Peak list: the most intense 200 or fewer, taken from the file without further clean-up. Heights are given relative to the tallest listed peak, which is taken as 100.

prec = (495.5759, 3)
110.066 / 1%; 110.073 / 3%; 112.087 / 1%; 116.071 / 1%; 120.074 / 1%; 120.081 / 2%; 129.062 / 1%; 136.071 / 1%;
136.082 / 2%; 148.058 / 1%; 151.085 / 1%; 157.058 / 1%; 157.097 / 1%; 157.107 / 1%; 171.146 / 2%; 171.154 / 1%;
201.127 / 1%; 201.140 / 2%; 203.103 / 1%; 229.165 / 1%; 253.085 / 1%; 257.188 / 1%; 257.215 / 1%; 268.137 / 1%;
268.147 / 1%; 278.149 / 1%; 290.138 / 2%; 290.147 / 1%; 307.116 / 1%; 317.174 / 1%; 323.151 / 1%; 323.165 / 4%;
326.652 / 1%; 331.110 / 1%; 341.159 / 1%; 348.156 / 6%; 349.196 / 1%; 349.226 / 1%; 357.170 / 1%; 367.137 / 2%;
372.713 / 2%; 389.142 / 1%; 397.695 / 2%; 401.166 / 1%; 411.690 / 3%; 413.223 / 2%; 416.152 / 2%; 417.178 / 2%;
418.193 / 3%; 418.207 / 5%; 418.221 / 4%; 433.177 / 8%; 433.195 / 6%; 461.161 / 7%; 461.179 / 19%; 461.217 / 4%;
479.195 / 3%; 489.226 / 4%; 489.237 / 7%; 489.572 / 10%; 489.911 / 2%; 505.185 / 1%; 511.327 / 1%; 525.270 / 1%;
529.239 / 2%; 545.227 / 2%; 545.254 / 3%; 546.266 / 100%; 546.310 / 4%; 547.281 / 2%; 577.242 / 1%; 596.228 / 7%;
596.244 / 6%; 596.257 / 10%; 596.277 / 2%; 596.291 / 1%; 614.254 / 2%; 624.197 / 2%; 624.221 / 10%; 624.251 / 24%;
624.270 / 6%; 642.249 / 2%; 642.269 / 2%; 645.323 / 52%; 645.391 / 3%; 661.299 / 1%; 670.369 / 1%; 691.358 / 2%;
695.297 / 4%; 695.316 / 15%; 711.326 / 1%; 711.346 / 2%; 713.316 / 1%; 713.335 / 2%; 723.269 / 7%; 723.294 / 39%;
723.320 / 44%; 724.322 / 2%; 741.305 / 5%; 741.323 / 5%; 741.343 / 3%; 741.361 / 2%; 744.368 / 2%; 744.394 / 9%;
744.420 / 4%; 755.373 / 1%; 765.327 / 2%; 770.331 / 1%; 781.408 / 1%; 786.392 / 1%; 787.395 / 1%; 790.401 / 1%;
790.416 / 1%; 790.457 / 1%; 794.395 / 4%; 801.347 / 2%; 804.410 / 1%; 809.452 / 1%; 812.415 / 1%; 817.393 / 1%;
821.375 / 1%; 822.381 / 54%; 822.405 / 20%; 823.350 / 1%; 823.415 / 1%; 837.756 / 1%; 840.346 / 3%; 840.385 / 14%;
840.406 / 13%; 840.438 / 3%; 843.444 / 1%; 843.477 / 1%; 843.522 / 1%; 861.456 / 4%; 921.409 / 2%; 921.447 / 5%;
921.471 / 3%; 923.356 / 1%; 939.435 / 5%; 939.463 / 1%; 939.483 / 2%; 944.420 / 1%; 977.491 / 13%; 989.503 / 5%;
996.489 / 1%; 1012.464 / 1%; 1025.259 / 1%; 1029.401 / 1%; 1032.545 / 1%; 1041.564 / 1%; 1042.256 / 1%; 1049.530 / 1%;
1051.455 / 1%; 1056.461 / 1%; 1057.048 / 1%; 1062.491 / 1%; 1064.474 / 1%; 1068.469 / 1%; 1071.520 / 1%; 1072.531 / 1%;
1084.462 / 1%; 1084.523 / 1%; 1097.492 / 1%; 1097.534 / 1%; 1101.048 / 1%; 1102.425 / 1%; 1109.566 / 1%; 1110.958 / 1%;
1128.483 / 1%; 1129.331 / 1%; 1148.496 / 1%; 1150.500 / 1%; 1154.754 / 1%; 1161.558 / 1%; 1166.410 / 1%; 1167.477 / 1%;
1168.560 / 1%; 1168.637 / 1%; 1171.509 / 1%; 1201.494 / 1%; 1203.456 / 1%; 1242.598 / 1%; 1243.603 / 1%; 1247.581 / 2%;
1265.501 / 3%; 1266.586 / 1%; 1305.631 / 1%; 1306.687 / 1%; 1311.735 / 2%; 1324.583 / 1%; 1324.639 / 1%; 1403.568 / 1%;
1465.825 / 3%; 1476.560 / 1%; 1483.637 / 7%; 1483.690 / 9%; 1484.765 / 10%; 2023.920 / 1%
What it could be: {"EPDHYVVVGAQRD": "99%"}
Calculated mass: 1483.7056 Da; Precursor error: +0.2 ppm; Backbone bonds with an ion: 8 of 12; Protein's organism: Homo sapiens; Residues whose order the peaks leave open: E1-H4, R12-D13
Ions assigned: 290.147 = y2 +RD; 418.207 = y3 +Q; 489.237 = y4 +A; 546.266 = y5 +G; 645.323 = y6 +V; 323.165 = y6++; 744.394 = y7 +V; 372.713 = y7++; 843.477 = y8 +V; 479.195 = b4; 642.249 = b5 +Y; 741.323 = b6 +V; 840.385 = b7 +V; 939.435 = b8 +V; 996.489 = b9 +G; 401.166 = y3-NH3; 529.239 = y5-NH3; 413.223 = y8-H2O++; 989.503 = y9-NH3; 461.179 = b4-H2O; 624.251 = b5-H2O; 723.320 = b6-H2O; 822.381 = b7-H2O; 411.690 = b7-H2O++; 921.447 = b8-H2O; 461.217 = b8-H2O++; 1049.530 = b10-H2O; 525.270 = b10-H2O++; 614.254 = a5; 713.316 = a6; 489.572 = precursor-H2O+++; 129.062 = internal-GA; 157.097 = internal-VG; 416.152 = internal-DHY; 711.346 = internal-PDHYVV; 110.073 = immonium H; 112.087 = immonium R-NH3; 489.911 = precursor-H2O+++ isotope; 724.322 = b6-H2O isotope

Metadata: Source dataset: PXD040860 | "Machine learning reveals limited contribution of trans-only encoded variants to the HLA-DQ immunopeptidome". Sample species: Homo sapiens. Sample conditions: run type: fraction series; strain: IHW09031; material: HLA-homozygous B lymphoblastoid cells; medium: RPMI with 15% fetal bovine serum and sodium pyruvate; extract: HLA-DQ-bound peptides (SPVL3 antibody affinity eluate); fraction: RP-HPLC fraction 17. Sample preparation did not include digestion with a protease. Measured on TripleTOF 5600.